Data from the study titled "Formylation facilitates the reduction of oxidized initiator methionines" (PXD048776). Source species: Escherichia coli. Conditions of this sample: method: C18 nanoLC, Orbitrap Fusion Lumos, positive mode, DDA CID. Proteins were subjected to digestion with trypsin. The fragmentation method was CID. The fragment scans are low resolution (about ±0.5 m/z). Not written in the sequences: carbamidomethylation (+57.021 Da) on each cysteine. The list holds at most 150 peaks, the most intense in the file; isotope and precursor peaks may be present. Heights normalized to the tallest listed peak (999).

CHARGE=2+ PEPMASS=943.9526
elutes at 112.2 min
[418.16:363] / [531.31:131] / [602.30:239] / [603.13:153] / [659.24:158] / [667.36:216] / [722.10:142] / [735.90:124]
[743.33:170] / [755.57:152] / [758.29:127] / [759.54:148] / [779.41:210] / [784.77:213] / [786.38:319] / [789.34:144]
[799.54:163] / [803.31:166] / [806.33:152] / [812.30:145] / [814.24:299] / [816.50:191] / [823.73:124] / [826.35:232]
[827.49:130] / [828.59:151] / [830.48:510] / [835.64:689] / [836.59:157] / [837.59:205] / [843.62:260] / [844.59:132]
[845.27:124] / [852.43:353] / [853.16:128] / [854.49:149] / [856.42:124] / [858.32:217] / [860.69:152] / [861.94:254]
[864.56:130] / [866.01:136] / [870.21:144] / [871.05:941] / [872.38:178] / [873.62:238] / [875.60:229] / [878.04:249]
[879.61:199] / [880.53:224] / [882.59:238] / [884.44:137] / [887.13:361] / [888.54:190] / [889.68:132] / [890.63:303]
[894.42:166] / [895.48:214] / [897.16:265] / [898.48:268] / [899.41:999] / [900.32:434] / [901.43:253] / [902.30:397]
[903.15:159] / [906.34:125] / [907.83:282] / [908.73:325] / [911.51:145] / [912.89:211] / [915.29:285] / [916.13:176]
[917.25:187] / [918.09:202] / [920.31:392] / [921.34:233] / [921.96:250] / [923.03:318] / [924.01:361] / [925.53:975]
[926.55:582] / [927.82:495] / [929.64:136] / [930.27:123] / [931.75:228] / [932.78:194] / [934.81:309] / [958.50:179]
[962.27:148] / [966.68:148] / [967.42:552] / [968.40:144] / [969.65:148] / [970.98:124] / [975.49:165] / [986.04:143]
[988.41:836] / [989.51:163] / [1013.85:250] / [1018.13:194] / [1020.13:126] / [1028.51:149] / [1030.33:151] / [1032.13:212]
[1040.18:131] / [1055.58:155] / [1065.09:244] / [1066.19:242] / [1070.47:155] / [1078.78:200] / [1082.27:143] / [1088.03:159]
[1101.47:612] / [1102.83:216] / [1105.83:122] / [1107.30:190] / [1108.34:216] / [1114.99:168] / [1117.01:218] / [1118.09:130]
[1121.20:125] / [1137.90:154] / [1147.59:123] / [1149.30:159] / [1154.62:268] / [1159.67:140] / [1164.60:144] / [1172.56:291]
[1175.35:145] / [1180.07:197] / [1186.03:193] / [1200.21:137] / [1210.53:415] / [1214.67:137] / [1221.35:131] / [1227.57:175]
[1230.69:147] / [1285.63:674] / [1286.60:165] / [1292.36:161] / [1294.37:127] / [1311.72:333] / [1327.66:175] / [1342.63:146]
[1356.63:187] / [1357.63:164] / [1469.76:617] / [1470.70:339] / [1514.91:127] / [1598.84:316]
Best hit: GDEAGDQLLSDALALEAAGA [90%]
Modified residues: none
Formula: C78H127N21O33
Calculated monoisotopic mass: 1885.8905 Da
Bonds covered: 9 of 19
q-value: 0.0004
Protein: 3-methyl-2-oxobutanoate hydroxymethyltransferase (panB, P31057)
Protein positions: 156-175
Cleavage: one end was not made by the enzyme
Annotation: 418.16 (y5) | 531.31 (y6) | 602.30 (y7) | 758.29 (a8) | 786.38 (y9 or b8) | 899.41 (b9) | 900.32 (b9 isotope) | 901.43 (y10) | 934.81 (prec-H2O++) | 988.41 (y11) | 989.51 (y11 isotope) | 1101.47 (b11 or y12) | 1172.56 (b12) | 1214.67 (y13) | 1285.63 (b13) | 1286.60 (b13 isotope) | 1342.63 (y14) | 1356.63 (b14) | 1357.63 (b14 isotope) | 1469.76 (b15) | 1470.70 (b15 isotope) | 1598.84 (b16)